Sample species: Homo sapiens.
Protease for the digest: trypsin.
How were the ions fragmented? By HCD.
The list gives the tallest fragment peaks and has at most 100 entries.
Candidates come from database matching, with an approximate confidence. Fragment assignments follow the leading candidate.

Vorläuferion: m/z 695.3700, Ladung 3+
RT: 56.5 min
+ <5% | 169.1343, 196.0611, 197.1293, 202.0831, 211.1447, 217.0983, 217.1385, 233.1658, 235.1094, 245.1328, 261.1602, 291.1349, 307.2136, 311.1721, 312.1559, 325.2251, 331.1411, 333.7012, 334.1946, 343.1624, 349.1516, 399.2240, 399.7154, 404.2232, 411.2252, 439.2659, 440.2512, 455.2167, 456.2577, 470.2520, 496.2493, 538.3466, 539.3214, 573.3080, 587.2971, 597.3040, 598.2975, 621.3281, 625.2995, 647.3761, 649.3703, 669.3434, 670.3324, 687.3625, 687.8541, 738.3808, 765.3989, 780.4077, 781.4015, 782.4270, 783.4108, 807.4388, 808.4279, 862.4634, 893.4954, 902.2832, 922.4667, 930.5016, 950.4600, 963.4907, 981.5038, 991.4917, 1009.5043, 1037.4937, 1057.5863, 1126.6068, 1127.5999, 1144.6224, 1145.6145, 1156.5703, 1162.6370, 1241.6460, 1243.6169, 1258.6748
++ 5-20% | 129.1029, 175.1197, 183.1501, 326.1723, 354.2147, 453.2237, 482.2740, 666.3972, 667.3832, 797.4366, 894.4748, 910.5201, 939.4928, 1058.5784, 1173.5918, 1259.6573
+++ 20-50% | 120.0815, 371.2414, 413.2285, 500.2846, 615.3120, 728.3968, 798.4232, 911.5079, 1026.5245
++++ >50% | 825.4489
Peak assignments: 175.1197 y1 | 371.2414 y3 | 500.2846 y4 | 615.3120 y5 | 728.3968 y6 | 825.4489 y7 | 413.2285 y7²⁺ | 939.4928 y8 | 470.2520 y8²⁺ | 1026.5245 y9 | 1173.5918 y10 | 587.2971 y10²⁺ | 325.2251 b3 | 440.2512 b4 | 539.3214 b5 | 667.3832 b6 | 334.1946 b6²⁺ | 798.4232 b7 | 399.7154 b7²⁺ | 911.5079 b8 | 456.2577 b8²⁺ | 1058.5784 b9 | 1145.6145 b10 | 573.3080 b10²⁺ | 1259.6573 b11 | 354.2147 y3-NH3 | 482.2740 y4-H2O | 597.3040 y5-H2O | 807.4388 y7-H2O | 808.4279 y7-NH3 | 404.2232 y7-H2O²⁺ | 922.4667 y8-NH3 | 1009.5043 y9-NH3 | 1156.5703 y10-NH3 | 307.2136 b3-H2O | 261.1602 b5-H2O²⁺ | 649.3703 b6-H2O | 780.4077 b7-H2O | 781.4015 b7-NH3 | 893.4954 b8-H2O | 894.4748 b8-NH3 | 1127.5999 b10-H2O | 1241.6460 b11-H2O | 621.3281 b11-H2O²⁺ | 169.1343 internal PV-CO | 183.1501 internal PL-CO | 197.1293 internal PV | 202.0831 internal SN | 211.1447 internal PL | 217.0983 internal FS-H2O | 217.1385 internal ML-CO | 235.1094 internal FS | 245.1328 internal ML | 312.1559 internal PVN(deam) | 326.1723 internal PLD | 331.1411 internal FSN-H2O | 343.1624 internal N(deam)VQ | 349.1516 internal FSN | 411.2252 internal PVN(deam)V | 455.2167 internal PLDE | 120.0815 F immonium
Best match: KPVN(deam)VQMLFSNPLDEPVR, probability 95%
Theoretical neutral mass: 2083.0772 Da
Precursor mass error: +5.3 ppm
Protein: Protein-glutamine gamma-glutamyltransferase E (TGM3, Q08188)
Protein positions: 609-626
Residues whose order the peaks leave open: K1-V3, P16-V17